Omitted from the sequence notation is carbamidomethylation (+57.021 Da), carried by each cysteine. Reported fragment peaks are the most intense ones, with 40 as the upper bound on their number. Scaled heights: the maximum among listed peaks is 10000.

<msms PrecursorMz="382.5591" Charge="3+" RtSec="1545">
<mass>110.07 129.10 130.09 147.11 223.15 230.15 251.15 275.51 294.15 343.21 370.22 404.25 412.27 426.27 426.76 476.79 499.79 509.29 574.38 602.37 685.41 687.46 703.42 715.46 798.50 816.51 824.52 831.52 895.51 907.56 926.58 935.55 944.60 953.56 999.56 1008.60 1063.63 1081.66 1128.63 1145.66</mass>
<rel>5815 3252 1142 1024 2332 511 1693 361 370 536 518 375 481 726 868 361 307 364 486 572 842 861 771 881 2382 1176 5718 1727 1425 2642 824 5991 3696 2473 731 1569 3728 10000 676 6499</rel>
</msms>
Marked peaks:
mz,ion
1145.66,precursor
935.55,b(8)-CH4SO
110.07,immonium H
944.60,y(8)-CH4SO
129.10,y(1)-H2O
223.15,a(2)
831.52,y(7)-CH4SO
251.15,b(2)
1008.60,y(8)
895.51,y(7)
130.09,y(1)-NH3
147.11,y(1)
426.76,b(7)(2+)
999.56,b(8)
370.22,b(6)(2+)
230.15,y(2)-CH4SO
294.15,y(2)
Best candidate: HLFRKGIM(ox)K, 0.99
Modifications: oxidation on M8
Molecular formula: C52H88N16O11S
Calculated mass: 1144.6539 Da
Precursor mass error: +1.4 ppm
Explained intensity: 51%
Cleavages seen: 5 of 8
Source protein: Mediator of RNA polymerase II transcription subunit 18 (MED18, Q9BUE0)
Observed mass: 1144.655 Da
Residues whose order the peaks leave open: F3-G6

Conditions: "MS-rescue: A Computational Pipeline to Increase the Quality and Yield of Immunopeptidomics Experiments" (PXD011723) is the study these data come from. The sample was obtained from Homo sapiens. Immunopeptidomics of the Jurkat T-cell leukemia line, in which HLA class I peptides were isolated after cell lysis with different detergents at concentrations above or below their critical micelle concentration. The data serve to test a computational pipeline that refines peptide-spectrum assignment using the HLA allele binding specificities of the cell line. The peptides under study were measured in the absence of a protease digestion step. Instrument: Orbitrap Fusion Lumos.